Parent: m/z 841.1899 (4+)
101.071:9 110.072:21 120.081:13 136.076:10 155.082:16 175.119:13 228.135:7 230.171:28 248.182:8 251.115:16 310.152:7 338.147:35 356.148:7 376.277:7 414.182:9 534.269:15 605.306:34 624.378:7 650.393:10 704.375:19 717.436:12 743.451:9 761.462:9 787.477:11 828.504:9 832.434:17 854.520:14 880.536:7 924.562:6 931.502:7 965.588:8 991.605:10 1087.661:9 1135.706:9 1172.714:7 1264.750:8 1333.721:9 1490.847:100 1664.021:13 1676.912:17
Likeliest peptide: (+42.01)-AHSPVAVQVPGMQNNIADPEELFTK(+229.16)LER
Certainty: 0.90
PTMs: acetylation on the N-terminus and a TMT 6/10/11-plex tag on K25
Formula: C145[13C]4H238N39[15N]O46S
Calculated mass: 3360.7339 Da
Precursor error: -1.0 ppm
Precursor neutral mass: 3360.730 Da
Order not fixed by the main ion series: A1-H2, P4-V5, P10-I16, A17-D18, P19-E20, L22-E27
Ions assigned:
101.071 9 imm(Q)
110.072 21 imm(H)
120.081 13 imm(F)
136.076 10 none
155.082 16 int(PG)
175.119 13 y1
228.135 7 int(VQ)
230.171 28 intact tag
248.182 8 none
251.115 16 b2
310.152 7 a3
338.147 35 b3
356.148 7 int(PEE)
376.277 7 none
414.182 9 int(PGMQ)
534.269 15 b5
605.306 34 b6
624.378 7 none
650.393 10 none
704.375 19 b7
717.436 12 none
743.451 9 none
761.462 9 none
787.477 11 none
828.504 9 none
832.434 17 b8
854.520 14 none
880.536 7 none
924.562 6 none
931.502 7 b9
965.588 8 none
991.605 10 none
1087.661 9 none
1135.706 9 y7
1172.714 7 none
1264.750 8 y8
1333.721 9 none
1490.847 100 y10
1664.021 13 none
1676.912 17 y12

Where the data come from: Derived from Homo sapiens. The sample: strain: iPSC line with NKX2-1 GFP and SFTPC tdTomato reporters; material: iPSC-derived alveolar epithelial type 2 cells; genotype: doxycycline-inducible KRAS G12D in AAVS1; extract: whole proteome; tmt mix: doxycycline vs vehicle. Enzyme used for proteolysis: trypsin. The measurements were made on Q Exactive HF-X. Fragment m/z values are singly charged equivalents where a charge could be assigned, and as recorded otherwise.